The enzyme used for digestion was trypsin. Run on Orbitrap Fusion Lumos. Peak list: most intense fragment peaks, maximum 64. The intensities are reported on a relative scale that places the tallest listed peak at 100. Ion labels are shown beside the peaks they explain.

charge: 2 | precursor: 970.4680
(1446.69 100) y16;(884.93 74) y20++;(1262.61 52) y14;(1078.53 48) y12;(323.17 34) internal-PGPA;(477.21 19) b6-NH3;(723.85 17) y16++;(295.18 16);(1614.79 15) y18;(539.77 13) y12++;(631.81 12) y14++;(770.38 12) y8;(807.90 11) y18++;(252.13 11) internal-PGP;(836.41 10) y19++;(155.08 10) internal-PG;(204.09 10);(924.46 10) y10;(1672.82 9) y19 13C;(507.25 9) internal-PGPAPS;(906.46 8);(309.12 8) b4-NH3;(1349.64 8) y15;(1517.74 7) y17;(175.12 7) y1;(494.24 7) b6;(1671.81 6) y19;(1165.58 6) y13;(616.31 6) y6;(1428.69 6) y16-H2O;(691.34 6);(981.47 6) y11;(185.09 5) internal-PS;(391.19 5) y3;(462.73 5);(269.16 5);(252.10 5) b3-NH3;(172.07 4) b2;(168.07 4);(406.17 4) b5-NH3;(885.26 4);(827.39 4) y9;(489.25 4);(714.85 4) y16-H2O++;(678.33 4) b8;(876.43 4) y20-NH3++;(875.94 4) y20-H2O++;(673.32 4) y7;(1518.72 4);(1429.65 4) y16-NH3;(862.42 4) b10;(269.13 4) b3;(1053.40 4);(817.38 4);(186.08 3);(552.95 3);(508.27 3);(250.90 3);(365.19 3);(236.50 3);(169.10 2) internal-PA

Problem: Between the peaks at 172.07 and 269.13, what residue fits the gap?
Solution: Observed difference: 97.06. Matching residue: proline (P). Residue mass: 97.05.

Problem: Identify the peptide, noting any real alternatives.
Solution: GNPGPAPSPSPGPGPGPGASER (prob. 99%)

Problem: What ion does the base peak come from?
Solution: mz=1446.69; ion=y16; description=the last 16 residues (PSPSPGPGPGPGASER), charge 1+